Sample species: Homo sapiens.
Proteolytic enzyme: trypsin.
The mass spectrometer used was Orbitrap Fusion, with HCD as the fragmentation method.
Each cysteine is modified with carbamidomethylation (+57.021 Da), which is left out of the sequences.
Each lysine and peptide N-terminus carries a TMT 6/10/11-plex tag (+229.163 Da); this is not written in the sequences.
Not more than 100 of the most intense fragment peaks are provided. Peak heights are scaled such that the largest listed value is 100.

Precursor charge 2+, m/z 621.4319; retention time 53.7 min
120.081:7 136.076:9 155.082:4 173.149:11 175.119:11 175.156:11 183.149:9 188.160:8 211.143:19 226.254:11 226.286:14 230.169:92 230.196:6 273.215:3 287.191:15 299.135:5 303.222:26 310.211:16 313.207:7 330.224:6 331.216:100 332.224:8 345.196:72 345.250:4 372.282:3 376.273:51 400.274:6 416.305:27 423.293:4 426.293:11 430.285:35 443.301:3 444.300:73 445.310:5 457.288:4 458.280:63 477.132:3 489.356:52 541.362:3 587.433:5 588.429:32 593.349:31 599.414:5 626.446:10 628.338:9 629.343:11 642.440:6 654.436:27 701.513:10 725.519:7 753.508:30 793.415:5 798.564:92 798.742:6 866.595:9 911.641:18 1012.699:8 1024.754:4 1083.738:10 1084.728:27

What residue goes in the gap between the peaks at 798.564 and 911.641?
The match is leucine or isoleucine (L/I): gap 113.077, residue mass 113.084.

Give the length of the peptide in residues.
The peptide has 7 residues.

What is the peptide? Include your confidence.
{"TLPLVLK": 0.99}

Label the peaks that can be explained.
183.15 [internal LP-28], 211.14 [internal LP], 230.17 [whole tag], 303.22 [a(1)], 310.21 [internal PLV], 331.22 [b(1)], 376.27 [y(1)], 416.31 [a(2)], 423.29 [internal LPLV], 426.29 [b(2)-18], 444.30 [b(2)], 489.36 [y(2)], 541.36 [b(3)], 588.43 [y(3)], 626.45 [a(4)], 654.44 [b(4)], 701.51 [y(4)], 753.51 [b(5)], 798.56 [y(5)], 866.60 [b(6)], 911.64 [y(6)]

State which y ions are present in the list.
y1, y2, y3, y4, y5 and y6.

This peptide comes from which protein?
PHD finger protein 21A (PHF21A, Q96BD5), residues 133 to 139.

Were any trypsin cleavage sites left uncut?
No site was missed.